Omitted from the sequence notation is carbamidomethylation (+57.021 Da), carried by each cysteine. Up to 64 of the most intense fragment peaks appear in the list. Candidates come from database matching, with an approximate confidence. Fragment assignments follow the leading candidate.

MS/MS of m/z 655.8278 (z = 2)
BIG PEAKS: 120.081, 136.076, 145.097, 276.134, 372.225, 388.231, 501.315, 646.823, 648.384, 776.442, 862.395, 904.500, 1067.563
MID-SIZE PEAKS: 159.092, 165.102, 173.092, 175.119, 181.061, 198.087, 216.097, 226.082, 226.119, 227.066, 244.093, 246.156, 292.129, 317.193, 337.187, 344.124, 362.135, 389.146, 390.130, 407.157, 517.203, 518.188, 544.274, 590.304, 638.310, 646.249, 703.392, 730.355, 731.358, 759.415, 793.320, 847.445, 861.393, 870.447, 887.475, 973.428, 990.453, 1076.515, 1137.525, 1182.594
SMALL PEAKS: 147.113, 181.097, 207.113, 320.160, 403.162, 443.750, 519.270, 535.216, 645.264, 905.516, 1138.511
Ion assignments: 175.119 = y1, 246.156 = y2, 317.193 = y3, 388.231 = y4, 501.315 = y5, 648.384 = y6, 776.442 = y7, 904.500 = y8, 1067.563 = y9, 1182.594 = y10, 244.093 = b2, 407.157 = b3, 535.216 = b4, 759.415 = y7-NH3, 887.475 = y8-NH3, 226.082 = b2-H2O, 227.066 = b2-NH3, 389.146 = b3-H2O, 390.130 = b3-NH3, 517.203 = b4-H2O, 518.188 = b4-NH3, 645.264 = b5-H2O, 646.249 = b5-NH3, 793.320 = b6-NH3, 216.097 = a2, 646.823 = p-H2O++, 276.134 = internal QF, 292.129 = internal YQ, 120.081 = imm F, 136.076 = imm Y
Candidate peptides:
1) QDYQQFLAAAR: 0.99
Modified residues: none | Theoretical neutral mass: 1309.6415 Da | Share of listed intensity explained: 64% | Bond coverage: 10 of 10 | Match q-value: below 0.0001 | Observed mass: 1309.641 Da
Another precursor seems to contribute: TAFQMWGDPQK [z=2] - 147.113 = y1, 173.092 = b2, 320.160 = b3, 372.225 = y3, 544.274 = y5, 730.355 = y6, 861.393 = y7

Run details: The sample is from Moorella thermoacetica ATCC 39073. Recorded for this sample: strain: ATCC 39073. The digesting enzyme was trypsin. Fragmentation was carried out by HCD, with Orbitrap Fusion Lumos as the instrument.